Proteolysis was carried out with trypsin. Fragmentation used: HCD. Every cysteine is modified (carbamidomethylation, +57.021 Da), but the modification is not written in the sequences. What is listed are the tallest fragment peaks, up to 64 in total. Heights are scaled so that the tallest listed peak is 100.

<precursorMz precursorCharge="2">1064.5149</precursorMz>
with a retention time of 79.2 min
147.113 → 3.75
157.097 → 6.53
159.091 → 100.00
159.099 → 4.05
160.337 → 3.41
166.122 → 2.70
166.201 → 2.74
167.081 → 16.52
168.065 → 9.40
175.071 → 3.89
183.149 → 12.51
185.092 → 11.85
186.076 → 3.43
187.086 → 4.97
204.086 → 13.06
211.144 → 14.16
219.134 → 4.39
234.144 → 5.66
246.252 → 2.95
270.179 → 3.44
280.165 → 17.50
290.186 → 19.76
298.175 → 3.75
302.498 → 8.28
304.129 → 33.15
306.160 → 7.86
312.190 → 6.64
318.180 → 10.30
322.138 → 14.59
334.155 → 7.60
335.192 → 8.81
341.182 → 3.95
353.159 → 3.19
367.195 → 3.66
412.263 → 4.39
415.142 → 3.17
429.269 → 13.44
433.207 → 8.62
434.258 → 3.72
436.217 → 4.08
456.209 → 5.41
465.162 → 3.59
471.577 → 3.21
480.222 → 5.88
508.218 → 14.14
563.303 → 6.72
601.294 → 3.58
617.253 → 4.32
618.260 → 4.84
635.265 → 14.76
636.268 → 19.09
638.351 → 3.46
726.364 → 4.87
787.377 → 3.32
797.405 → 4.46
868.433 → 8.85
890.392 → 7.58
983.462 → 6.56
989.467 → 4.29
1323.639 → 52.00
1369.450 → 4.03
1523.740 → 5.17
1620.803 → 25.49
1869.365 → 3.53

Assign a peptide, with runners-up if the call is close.
1. SSFWPSLPSGVDAAYEVTSK (confidence 0.99)

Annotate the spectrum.
147.113  y1
234.144  y2
335.192  y3
434.258  y4
563.303  y5
726.364  y6
797.405  y7
868.433  y8
983.462  y9
1323.639  y13
1523.740  y15
1620.803  y16
175.071  b2
322.138  b3
508.218  b4
989.467  b9
304.129  b3-H2O
787.377  b7-H2O
480.222  a4
157.097  internal GV
167.081  internal PS-H2O
183.149  internal LP-CO
185.092  internal PS
211.144  internal LP
280.165  internal PSL-H2O
298.175  internal PSL
306.160  internal FW-CO
334.155  internal FW
341.182  internal PSGV
456.209  internal PSGVD
159.091  immonium W